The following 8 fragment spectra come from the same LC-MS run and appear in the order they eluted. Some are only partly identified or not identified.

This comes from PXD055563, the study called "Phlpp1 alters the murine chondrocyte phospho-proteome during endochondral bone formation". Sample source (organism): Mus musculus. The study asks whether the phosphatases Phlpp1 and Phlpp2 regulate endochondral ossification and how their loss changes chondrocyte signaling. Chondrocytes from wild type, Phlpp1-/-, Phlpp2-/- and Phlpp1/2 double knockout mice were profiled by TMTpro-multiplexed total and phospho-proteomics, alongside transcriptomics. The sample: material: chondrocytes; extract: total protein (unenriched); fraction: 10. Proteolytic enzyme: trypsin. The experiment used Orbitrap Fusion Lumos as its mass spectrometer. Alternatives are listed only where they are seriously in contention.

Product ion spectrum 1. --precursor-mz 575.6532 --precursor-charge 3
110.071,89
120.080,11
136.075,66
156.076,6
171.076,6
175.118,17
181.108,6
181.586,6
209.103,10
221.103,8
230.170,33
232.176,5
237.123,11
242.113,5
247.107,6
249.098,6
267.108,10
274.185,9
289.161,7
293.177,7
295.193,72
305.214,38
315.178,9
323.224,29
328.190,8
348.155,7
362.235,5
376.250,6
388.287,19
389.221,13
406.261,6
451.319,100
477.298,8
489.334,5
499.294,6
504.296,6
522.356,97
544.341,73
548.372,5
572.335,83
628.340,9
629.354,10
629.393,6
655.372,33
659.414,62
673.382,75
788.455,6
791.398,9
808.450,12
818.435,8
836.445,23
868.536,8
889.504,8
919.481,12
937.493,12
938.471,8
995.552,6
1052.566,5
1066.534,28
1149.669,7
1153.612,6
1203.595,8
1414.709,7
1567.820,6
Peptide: [+304.2071]-D[-18.0106]AVTYTEHAK[+304.2071], 0.85
Calculated mass: 1723.9390 Da
Mass error: -0.7 ppm
Explained intensity: 68%
Residues whose order the peaks leave open: D1-V3
Fragment assignments:
immonium H 110.071
immonium Y 136.075
internal HA-CO 181.108
internal HA 209.103
internal EH-H2O 249.098
internal EH 267.108
intact tag 305.214
y1 451.319
y2 522.356
a3 544.341
b3 572.335
b4-H2O 655.372
y3 659.414
b4 673.382
y4 788.455
a5 808.450
b5-H2O 818.435
b5 836.445
y5 889.504
b6-H2O 919.481
b6 937.493
y6 1052.566
b7 1066.534
y7 1153.612
b8 1203.595

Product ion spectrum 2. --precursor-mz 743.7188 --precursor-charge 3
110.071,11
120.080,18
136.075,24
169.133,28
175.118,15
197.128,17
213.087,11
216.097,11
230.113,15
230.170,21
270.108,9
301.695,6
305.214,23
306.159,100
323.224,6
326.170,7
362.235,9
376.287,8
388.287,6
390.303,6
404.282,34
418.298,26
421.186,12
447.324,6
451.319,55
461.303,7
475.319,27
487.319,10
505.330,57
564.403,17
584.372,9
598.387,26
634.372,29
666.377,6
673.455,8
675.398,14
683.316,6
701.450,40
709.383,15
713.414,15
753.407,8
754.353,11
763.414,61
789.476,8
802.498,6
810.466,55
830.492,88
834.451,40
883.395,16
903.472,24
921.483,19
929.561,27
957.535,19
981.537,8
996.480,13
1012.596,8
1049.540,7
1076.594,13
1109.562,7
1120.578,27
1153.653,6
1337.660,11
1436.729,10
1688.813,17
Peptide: [+304.2071]-LSEEASQALIEAYVN[+0.9840]MR, 0.99
Calculated mass: 2228.1319 Da
Mass error: +1.2 ppm
Explained intensity: 42%
Residues whose order the peaks leave open: Y13-V14
Fragment assignments:
immonium Y 136.075
y1 175.118
intact tag 305.214
y2 306.159
a1 390.303
b1 418.298
y3 421.186
b2-H2O 487.319
b2 505.330
b3 634.372
y5 683.316
y6 754.353
b4 763.414
b5 834.451
y7 883.395
b6-H2O 903.472
b6 921.483
y8 996.480
b7 1049.540
y9 1109.562
b8 1120.578

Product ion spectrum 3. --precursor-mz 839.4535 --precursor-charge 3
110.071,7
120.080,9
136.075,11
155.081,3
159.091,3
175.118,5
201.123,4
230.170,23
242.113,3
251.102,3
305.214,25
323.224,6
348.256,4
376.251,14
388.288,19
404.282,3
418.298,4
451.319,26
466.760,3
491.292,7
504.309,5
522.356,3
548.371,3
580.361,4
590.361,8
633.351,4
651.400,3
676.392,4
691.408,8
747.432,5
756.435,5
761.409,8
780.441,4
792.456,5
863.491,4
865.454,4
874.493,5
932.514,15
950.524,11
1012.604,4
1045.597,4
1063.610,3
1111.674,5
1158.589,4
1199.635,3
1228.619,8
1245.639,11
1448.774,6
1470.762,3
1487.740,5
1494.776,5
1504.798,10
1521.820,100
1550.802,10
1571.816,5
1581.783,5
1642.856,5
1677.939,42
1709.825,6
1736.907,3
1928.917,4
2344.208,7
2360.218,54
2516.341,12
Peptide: [+304.2071]-AQEQLATALQNLEEAEK[+304.2071], carrying a sodium ion in place of a proton (+21.982 Da) at an undetermined site, 0.90
Fragment assignments:
intact tag 305.214
a1 348.256
b1 376.251
y1 451.319
b2 504.309
y2 580.361
b3 633.351
y3 651.400
b4 761.409
y4 780.441
b5 874.493
y7 1158.589
y10 1470.762
y11 1571.816
y12 1642.856
b13 1736.907
precursor 2516.341

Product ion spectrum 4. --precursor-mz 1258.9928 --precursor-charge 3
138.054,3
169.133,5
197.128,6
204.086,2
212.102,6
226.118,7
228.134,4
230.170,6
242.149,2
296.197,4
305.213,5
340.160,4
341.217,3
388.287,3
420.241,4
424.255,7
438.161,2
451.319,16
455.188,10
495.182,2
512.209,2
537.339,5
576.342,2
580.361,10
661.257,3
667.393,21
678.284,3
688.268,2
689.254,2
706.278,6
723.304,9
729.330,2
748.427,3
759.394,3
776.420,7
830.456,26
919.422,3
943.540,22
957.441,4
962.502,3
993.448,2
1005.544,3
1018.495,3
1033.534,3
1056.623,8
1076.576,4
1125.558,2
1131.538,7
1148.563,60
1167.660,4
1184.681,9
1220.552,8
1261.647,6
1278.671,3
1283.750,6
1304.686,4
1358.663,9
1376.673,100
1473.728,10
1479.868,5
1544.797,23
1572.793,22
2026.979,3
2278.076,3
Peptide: [+304.2071]-DRAEWADIDPVPQNDGPNPVVQIIYSEK[+304.2071] via the M+1 peak, 0.98
Calculated mass: 3772.9557 Da
Explained intensity: 87%
Residues whose order the peaks leave open: A3-E4, P12-D15, G16-N18, P19-V20
Fragment assignments:
internal PV-CO 169.133
internal PV 197.128
internal PN 212.102
internal PQ 226.118
internal VQ 228.134
internal QI 242.149
internal PVV 296.197
intact tag 305.213
internal PQN 340.160
internal VQI 341.217
b1 420.241
internal PVVQ 424.255
y1 451.319
internal PQND 455.188
internal PQNDG 512.209
internal PVVQI 537.339
b2 576.342
y2 580.361
y3 667.393
a4 748.427
b4-NH3 759.394
b4 776.420
y4 830.456
y5 943.540
b5 962.502
a6 1005.544
b6 1033.534
y6 1056.623
b7-NH3 1131.538
b7 1148.563
y7-NH3 1167.660
y7 1184.681
b8 1261.647
y8 1283.750
y21-H2O²⁺ 1304.686
b9-H2O 1358.663
b9 1376.673
b10 1473.728
y10 1479.868
a11 1544.797
b11 1572.793
b15 2026.979
b18-NH3 2278.076

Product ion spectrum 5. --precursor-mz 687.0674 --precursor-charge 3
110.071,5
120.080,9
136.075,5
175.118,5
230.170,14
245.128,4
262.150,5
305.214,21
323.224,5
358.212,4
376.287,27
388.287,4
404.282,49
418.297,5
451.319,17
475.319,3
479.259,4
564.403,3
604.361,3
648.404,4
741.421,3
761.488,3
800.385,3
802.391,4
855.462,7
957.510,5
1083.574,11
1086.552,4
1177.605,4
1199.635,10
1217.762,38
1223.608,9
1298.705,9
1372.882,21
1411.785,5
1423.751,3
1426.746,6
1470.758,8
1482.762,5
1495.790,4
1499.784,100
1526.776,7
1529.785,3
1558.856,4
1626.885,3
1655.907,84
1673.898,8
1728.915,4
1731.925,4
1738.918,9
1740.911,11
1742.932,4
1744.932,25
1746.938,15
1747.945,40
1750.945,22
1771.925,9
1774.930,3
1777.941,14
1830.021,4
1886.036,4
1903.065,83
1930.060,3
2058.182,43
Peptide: no peptide assigned

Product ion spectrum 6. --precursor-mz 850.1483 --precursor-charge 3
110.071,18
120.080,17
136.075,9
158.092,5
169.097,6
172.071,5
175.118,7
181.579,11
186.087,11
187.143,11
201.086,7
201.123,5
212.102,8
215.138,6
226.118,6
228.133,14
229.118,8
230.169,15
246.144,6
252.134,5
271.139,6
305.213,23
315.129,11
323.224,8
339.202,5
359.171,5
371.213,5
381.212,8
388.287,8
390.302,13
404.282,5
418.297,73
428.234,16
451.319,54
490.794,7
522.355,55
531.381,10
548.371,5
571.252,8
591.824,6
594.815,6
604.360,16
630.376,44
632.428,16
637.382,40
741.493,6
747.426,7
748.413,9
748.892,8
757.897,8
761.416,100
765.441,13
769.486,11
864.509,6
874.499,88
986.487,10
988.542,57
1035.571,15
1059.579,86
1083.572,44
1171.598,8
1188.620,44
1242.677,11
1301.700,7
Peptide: [+304.2071]-LPDMLNAEIVLGNVQN[+0.9840]AK[+304.2071], 0.99
Calculated mass: 2547.4228 Da
Mass error: +0.1 ppm
Explained intensity: 69%
Residues whose order the peaks leave open: P2-D3, V10-L11, G12-N13
Fragment assignments:
internal NA-CO 158.092
internal GN 172.071
internal NA 186.087
internal AE 201.086
internal LN 228.133
internal GNV 271.139
intact tag 305.213
internal NAE 315.129
internal MLN 359.171
a1 390.302
b1 418.297
y1 451.319
y2 522.355
internal PDMLN 571.252
b3 630.376
y3 637.382
y4-H2O 747.426
y4-NH3 748.413
b4 761.416
y4 765.441
y5 864.509
b5 874.499
b6 988.542
y7 1035.571
b7 1059.579
b8-NH3 1171.598
b8 1188.620
b9 1301.700

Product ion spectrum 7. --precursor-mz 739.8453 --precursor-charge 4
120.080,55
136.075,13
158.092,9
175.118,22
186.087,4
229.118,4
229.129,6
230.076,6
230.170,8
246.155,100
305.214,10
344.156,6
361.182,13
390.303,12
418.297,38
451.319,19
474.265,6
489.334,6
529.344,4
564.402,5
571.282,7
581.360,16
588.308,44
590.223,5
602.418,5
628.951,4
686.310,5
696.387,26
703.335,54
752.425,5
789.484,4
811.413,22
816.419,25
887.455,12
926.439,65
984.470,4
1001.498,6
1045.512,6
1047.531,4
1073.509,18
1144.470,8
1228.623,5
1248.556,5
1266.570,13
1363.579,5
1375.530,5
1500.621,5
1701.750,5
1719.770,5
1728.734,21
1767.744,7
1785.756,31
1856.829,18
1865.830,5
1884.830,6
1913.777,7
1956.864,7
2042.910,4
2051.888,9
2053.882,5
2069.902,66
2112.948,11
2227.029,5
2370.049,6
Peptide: [+304.2071]-IYDDDFFQNLDGVANALDNIDAR with a calcium ion in place of two protons (+37.947 Da) (unlocalised), 0.90
Fragment assignments:
immonium F 120.080
immonium Y 136.075
y1-NH3 158.092
y1 175.118
internal AN 186.087
internal LD 229.118
y2-NH3 229.129
internal DN 230.076
y2 246.155
intact tag 305.214
y3-NH3 344.156
y3 361.182
a1 390.303
b1 418.297
y4 474.265
y5-NH3 571.282
b2 581.360
y5 588.308
y6-NH3 686.310
b3 696.387
y6 703.335
b4 811.413
y7 816.419
y8 887.455
b5 926.439
y9-NH3 984.470
y9 1001.498
a6 1045.512
b6 1073.509
y12 1228.623
y13-H2O 1363.579
y16-NH3 1719.770
b11 1728.734
b12-H2O 1767.744
b12 1785.756
a13 1856.829
y17-H2O 1865.830
b13 1884.830
b15-H2O 2051.888
b15 2069.902

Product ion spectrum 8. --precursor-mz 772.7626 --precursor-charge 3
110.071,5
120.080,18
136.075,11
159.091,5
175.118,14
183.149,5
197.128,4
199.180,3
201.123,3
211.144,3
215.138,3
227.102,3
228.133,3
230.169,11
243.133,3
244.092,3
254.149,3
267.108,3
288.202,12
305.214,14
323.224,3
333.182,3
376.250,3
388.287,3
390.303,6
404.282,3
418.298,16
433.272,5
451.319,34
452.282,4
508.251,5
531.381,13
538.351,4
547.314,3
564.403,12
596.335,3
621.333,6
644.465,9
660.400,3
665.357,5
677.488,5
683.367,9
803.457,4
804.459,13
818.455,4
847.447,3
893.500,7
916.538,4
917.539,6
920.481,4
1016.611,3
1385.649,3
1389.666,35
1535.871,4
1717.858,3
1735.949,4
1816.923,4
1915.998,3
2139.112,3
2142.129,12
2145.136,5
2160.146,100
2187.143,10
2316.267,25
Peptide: [+304.2071]-FEAEILEAISSNSVVIIR and a sodium ion in place of a proton (+21.982 Da), position not fixed by the fragments, 0.40
Fragment assignments:
immonium F 120.080
y1 175.118
y2 288.202
intact tag 305.214
b1 452.282
y14 1535.871
b13 1717.858
y16 1735.949
b14 1816.923
b15 1915.998
precursor 2316.267